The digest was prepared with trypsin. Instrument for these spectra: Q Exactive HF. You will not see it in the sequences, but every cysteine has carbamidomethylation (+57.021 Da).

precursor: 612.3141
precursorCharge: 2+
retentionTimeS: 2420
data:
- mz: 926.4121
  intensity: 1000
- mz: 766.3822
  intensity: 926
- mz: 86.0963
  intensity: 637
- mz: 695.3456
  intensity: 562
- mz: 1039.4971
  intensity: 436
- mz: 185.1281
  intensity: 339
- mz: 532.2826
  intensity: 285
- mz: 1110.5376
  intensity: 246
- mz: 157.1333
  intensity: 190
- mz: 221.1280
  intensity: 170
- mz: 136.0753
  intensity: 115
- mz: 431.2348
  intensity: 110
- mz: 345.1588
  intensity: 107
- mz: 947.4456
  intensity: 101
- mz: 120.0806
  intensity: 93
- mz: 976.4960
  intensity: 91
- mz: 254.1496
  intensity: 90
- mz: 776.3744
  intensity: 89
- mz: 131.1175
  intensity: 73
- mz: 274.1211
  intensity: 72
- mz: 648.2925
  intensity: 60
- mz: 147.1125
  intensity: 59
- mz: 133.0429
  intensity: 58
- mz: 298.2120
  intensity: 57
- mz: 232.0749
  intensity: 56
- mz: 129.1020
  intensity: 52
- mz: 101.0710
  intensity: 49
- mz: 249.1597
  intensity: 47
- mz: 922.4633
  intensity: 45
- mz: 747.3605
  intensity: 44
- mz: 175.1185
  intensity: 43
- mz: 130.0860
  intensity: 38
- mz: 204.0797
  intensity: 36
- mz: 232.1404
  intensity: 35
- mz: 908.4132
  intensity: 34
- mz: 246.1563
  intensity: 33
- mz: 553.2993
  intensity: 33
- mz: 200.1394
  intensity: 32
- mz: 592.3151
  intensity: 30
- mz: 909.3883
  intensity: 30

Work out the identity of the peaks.
926.41 y8
766.38 y7
86.10 imm L/I
695.35 y6
1039.50 y9
185.13 b2
532.28 y5
1110.54 y10
157.13 a2
136.08 imm Y
431.23 y4
345.16 internal ALC
274.12 internal LC
133.04 imm C(cam)
298.21 b3
232.07 internal CA
101.07 imm Q
175.12 y1
204.08 internal CA-CO
232.14 y2
909.39 y8-NH3

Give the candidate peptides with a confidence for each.
1. IALCAYTAQGR | 0.99

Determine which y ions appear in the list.
y1, y2, y4, y5, y6, y7, y8, y9 and y10.

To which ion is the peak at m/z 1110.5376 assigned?
The peak at m/z 1110.5376 is the ion y10, which here means the last 10 residues (ALCAYTAQGR), charge 1+.

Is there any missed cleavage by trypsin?
No, none.

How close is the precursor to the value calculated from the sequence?
The mass error is +0.7 ppm, as the calculated m/z is 612.3137.